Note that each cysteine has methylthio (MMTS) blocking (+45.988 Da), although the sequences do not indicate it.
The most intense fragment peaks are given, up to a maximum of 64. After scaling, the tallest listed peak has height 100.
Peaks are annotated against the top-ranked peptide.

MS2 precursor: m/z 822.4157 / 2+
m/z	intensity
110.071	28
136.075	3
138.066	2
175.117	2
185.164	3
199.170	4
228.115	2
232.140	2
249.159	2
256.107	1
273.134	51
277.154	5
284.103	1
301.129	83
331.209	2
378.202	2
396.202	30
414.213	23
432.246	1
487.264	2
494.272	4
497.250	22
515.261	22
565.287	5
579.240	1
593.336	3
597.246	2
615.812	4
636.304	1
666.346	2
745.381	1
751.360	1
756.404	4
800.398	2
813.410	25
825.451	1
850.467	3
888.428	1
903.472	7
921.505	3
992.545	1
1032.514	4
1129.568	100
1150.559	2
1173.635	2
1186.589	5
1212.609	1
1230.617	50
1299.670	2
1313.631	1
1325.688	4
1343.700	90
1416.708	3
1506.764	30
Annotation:
y1: 175.117
y2: 232.140
y3: 331.209
y4: 494.272
y5: 593.336
y6: 756.404
y7: 903.472
y8: 1032.514
y9: 1129.568
y9^2: 565.287
y10: 1230.617
y10^2: 615.812
y11: 1343.700
y12: 1506.764
b2: 301.129
b3: 414.213
b4: 515.261
b7: 888.428
b9: 1150.559
b10: 1313.631
y10-H2O: 1212.609
y11-H2O: 1325.688
b3-H2O: 396.202
b4-H2O: 497.250
a2: 273.134
a4: 487.264
precursor-H2O^2: 813.410
YL-CO internal: 249.159
YL internal: 277.154
YLT internal: 378.202
PEFYV internal: 636.304
imm. H: 110.071
imm. Y: 136.075
Sequence: HYLTPEFYVYVGR
Probability correct: 0.99
Other candidates: none
Modifications: none
Formula: C80H110N18O20
Monoisotopic mass: 1642.8144 Da
Backbone bonds with an ion: 12 of 12
Protein match: Uncharacterized protein (POCTA_138.1.T0090058, A0A8S1SCR8)
Location: 2779-2791
Observed mass: 1642.817 Da

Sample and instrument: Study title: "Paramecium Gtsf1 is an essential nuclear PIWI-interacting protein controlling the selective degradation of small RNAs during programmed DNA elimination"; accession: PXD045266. This one is from Paramecium triaurelia. Conditions of this sample: strain: 51; material: whole cells; time: about 1.5 h before onset of autogamy; extract: anti-FLAG immunoprecipitation. For digestion, trypsin was used. The instrument used was LTQ Orbitrap Elite.